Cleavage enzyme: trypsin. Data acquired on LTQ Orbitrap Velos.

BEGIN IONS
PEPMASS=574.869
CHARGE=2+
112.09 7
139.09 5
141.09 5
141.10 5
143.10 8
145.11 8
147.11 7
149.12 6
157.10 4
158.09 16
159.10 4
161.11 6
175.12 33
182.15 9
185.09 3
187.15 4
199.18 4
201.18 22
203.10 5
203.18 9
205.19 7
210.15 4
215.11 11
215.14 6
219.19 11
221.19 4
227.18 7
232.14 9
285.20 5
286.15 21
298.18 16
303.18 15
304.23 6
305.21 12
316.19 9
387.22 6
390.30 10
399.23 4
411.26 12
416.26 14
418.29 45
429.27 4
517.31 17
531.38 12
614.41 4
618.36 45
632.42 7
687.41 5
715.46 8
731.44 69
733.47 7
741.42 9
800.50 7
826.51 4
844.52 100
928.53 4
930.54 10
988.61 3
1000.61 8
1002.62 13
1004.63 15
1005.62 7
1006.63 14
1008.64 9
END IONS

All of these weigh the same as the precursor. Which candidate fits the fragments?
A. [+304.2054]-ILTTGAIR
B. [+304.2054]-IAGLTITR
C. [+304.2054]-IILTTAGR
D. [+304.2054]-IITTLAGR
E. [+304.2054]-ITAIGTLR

Choice D ([+304.2054]-IITTLAGR).

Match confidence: confident, 99%
Interpreted peaks: immonium R-NH3 at 112.09 | y1-NH3 at 158.09 | y1 at 175.12 | int(TT-H2O) at 185.09 | int(IT-CO) at 187.15 | int(TT) at 203.10 | y2-NH3 at 215.11 | int(IT) at 215.14 | y2 at 232.14 | y3-NH3 at 286.15 | int(ITT-H2O) at 298.18 | y3 at 303.18 | tag ion at 305.21 | int(ITT) at 316.19 | int(TTLA) at 387.22 | a1 at 390.30 | y4-NH3 at 399.23 | y4 at 416.26 | b1 at 418.29 | y5 at 517.31 | b2 at 531.38 | y6 at 618.36 | b3 at 632.42 | b4-H2O at 715.46 | y7 at 731.44 | b4 at 733.47